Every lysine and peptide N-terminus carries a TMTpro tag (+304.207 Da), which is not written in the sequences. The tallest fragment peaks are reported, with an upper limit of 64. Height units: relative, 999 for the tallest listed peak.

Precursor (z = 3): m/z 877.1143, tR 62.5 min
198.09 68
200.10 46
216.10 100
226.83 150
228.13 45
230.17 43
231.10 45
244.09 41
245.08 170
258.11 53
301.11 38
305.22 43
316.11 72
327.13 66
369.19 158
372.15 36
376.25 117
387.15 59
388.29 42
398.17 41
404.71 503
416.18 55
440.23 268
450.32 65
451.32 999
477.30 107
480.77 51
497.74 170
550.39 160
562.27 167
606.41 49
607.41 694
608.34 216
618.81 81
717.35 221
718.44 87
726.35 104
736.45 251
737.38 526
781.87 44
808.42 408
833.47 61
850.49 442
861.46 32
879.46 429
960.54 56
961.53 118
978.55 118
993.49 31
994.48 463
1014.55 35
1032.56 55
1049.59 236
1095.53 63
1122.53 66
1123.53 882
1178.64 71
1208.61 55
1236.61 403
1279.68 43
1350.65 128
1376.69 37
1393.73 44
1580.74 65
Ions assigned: {"y(1)+": 451.32, "b(8)+": 1123.53, "y(3)+": 607.41, "b(4)+": 737.38, "b(7)+": 994.48, "y(5)+": 850.49, "b(6)+": 879.46, "b(5)+": 808.42, "b(9)+": 1236.61, "y(4)+": 736.45, "y(7)+": 1049.59, "b(3)+": 608.34, "internal DE": 245.08, "y(2)+": 550.39, "b(10)+": 1350.65, "y(6)+": 978.55, "y(6)-NH3+": 961.53, "b(1)+": 376.25, "b(2)+": 477.30, "internal NT": 216.10, "y(4)-H2O+": 718.44, "internal ADE": 316.11, "y(8)+": 1178.64, "internal NT-H2O": 198.09, "b(12)+": 1580.74, "a(8)+": 1095.53, "y(5)-NH3+": 833.47, "internal EAAD": 387.15, "y(6)-H2O+": 960.54, "a(9)+": 1208.61, "internal NTEA": 416.18, "y(7)-NH3+": 1032.56, "internal AAD": 258.11, "y(6)-H2O++": 480.77, "internal AQ": 200.10, "internal TE": 231.10, "internal IN": 228.13, "y(10)+": 1393.73, "y(9)+": 1279.68, "tag ion": 305.22, "internal NE": 244.09, "internal NEG": 301.11, "y(10)-NH3+": 1376.69, "internal QNE": 372.15}
Possible peptides: {"ATMEAADEINTEAQNEGVK": "99%"}
Modified residues: only the fixed ones
Chemical formula: C97[13C]14H183N25[15N]4O41S
Precursor error: +0.5 ppm
Intensity explained: 78%
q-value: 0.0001
Protein's organism: Bdellovibrio bacteriovorus
Order not fixed by the main ion series: none

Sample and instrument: Source organism: Bdellovibrio bacteriovorus HD100. Sample conditions: strain: HD100 and K-12 MG1655; material: cell pellet; genotype: wild type; medium: Ca/HEPES buffer. Enzymatic digestion was performed using trypsin. MS used: Orbitrap Fusion Lumos.